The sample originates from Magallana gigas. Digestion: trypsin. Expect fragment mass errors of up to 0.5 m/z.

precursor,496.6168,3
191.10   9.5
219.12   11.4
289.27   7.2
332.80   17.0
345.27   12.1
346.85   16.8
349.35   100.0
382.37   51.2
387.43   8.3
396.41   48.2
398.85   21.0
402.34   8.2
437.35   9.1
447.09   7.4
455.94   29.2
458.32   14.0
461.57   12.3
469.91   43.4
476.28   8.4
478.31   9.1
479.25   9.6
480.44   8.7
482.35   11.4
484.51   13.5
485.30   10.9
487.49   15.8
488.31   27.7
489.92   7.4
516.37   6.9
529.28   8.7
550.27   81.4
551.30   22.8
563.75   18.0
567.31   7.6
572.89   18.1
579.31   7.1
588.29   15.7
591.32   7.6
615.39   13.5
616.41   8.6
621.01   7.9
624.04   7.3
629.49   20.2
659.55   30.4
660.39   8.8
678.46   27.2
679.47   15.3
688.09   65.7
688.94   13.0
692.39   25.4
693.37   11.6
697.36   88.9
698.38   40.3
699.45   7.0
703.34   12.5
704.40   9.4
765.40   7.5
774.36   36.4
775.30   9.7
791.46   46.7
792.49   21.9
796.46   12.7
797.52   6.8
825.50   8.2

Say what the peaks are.
289.27 -> y3; 550.27 -> y6; 697.36 -> y7; 349.35 -> y7++; 796.46 -> y8; 398.85 -> y8++; 567.31 -> y11++; 624.04 -> y12++; 659.55 -> y13++; 688.09 -> y14++; 579.31 -> b6; 692.39 -> b7; 346.85 -> b7++; 791.46 -> b8; 396.41 -> b8++; 469.91 -> b9++; 476.28 -> y5-NH3; 591.32 -> b12-H2O++; 551.30 -> y6 13C; 693.37 -> b7 13C; 698.38 -> y7 13C; 792.49 -> b8 13C; 797.52 -> y8 13C

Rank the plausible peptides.
LGAIHSLVFGGFAAK 0.99